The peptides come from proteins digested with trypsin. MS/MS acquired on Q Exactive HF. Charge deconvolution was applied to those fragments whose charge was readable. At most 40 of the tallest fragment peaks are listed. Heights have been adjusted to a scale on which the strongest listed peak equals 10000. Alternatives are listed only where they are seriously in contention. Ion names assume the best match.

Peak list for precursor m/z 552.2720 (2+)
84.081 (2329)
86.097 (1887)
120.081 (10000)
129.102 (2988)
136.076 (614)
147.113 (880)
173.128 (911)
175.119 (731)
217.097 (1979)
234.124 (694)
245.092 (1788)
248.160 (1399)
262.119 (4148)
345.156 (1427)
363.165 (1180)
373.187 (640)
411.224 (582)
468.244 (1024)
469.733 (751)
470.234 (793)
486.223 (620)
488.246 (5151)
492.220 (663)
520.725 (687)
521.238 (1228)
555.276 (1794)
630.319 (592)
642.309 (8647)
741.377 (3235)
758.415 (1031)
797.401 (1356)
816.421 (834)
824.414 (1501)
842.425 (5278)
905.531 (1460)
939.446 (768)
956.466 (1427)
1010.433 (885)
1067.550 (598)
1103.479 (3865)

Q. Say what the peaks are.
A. [(147.11, "y1+ +K"), (248.16, "y2+ +T"), (411.22, "y3+ +Y"), (468.24, "y4+ +G"), (555.28, "y5+ +S"), (642.31, "y6+ +S"), (741.38, "y7+ +V"), (842.43, "y8+ +T"), (956.47, "y9+ +N"), (262.12, "b2+ +FN"), (363.17, "b3+ +T"), (129.10, "y1-H2O+"), (824.41, "y8-H2O+"), (939.45, "y9-NH3+"), (469.73, "y9-H2O++"), (245.09, "b2-NH3+"), (345.16, "b3-H2O+"), (234.12, "a2+"), (84.08, "K-NH3 immonium"), (120.08, "F immonium"), (136.08, "Y immonium"), (470.23, "y9-H2O++ 13C")]

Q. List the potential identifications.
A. {"FNTVSSGYTK": "99%"}

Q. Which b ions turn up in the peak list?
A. b2 and b3.

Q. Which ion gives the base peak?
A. For m/z 120.081, the assignment is F immonium: the immonium ion of phenylalanine.

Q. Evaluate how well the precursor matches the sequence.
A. The calculated m/z equals 552.2720; accordingly, the error equals 0.0 ppm.

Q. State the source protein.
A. Uncharacterized protein (NCAV_1336, A0A2K5AS89), residues 598 to 607.